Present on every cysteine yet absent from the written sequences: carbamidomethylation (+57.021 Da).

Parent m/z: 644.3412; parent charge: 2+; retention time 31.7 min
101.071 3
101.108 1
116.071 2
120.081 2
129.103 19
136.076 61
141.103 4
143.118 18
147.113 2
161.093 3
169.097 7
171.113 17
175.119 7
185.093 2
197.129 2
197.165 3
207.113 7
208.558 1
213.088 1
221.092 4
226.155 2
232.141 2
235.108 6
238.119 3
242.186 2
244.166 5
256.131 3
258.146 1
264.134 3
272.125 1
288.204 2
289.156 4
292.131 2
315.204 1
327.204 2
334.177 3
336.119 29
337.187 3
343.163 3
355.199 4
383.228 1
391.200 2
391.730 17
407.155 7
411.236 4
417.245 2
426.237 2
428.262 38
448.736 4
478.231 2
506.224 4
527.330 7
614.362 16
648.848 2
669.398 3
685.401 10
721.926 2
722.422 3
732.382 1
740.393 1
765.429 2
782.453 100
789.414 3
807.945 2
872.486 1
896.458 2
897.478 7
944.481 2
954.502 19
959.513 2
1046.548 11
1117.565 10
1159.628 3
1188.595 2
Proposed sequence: VAYGDPASVPVGR, probability 99%
Mods: none
Calculated mass: 1286.6619 Da
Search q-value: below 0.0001
Measured neutral mass: 1286.668 Da
Order taken from the database: P10-V11
Peak identities: {"136.076": "Imm-Y", "141.103": "internal PA-CO", "143.118": "a2", "169.097": "internal PA", "171.113": "b2", "175.119": "y1", "185.093": "internal DP-CO", "197.129": "internal VP", "207.113": "internal AY-CO", "213.088": "internal DP", "221.092": "internal YG", "232.141": "y2", "235.108": "internal AY", "238.119": "internal PAS-H2O", "256.131": "internal PAS", "258.146": "internal ASV", "292.131": "internal AYG", "334.177": "b3", "336.119": "internal YGD", "355.199": "internal PASV", "383.228": "internal SVPV", "391.200": "b4", "391.730": "y8²⁺", "407.155": "internal AYGD", "411.236": "y4-NH3", "428.262": "y4", "478.231": "a5", "506.224": "b5", "527.330": "y5", "614.362": "y6", "685.401": "y7", "765.429": "y8-NH3", "782.453": "y8", "897.478": "y9", "954.502": "y10", "1117.565": "y11", "1188.595": "y12"}

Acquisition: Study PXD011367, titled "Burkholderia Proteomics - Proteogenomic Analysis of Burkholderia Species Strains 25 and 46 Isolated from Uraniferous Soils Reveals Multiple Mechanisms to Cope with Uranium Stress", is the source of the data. The material is from Burkholderia sp. H5.7(2011). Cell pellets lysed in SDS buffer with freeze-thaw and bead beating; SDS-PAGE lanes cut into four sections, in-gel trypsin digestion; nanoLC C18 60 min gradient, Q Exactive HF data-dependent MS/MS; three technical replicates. Sample conditions: strain: SRS-46; genome: SAMN08567954; material: cells; treatment: uranyl nitrate; dose: 1000 µM uranium; time: 1 day; medium: 4 M medium with 0.04% yeast extract. The protein sample was treated with trypsin for digestion.